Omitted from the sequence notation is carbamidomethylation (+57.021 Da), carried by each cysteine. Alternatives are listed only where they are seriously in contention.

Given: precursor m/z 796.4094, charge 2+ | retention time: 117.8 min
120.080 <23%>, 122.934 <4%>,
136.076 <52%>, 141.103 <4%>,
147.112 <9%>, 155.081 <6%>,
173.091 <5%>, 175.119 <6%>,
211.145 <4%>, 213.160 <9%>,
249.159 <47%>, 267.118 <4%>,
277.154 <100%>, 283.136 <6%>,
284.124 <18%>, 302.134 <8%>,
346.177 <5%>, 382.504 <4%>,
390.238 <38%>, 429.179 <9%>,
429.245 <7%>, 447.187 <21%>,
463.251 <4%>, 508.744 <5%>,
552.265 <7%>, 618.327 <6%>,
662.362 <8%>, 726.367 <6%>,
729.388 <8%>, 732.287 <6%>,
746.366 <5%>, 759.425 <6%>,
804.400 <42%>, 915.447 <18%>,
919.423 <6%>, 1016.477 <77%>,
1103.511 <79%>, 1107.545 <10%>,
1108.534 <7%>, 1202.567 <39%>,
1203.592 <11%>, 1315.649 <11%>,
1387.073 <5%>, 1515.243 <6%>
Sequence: LYLVSPDGEIQW(+15.99)R [0.70]
Measured neutral mass: 1590.804 Da
Fragment assignments: 175.119 -> y1 | 618.327 -> y4 | 804.400 -> y6 | 919.423 -> y7 | 1016.477 -> y8 | 508.744 -> y8++ | 1103.511 -> y9 | 552.265 -> y9++ | 1202.567 -> y10 | 1315.649 -> y11 | 277.154 -> b2 | 390.238 -> b3 | 249.159 -> a2 | 213.160 -> int(LV) | 463.251 -> int(YLVS) | 136.076 -> immonium Y

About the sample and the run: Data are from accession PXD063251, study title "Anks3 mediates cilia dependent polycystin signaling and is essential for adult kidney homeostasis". The sample was obtained from Mus musculus. Sample details: strain: Pkd1 flox/flox; Pax8rtTA; TetOCre; material: primary kidney cell culture; extract: anti-Anks3 immunoprecipitate, 75 kDa gel band. Digest: trypsin. Spectrometer: Q Exactive Plus.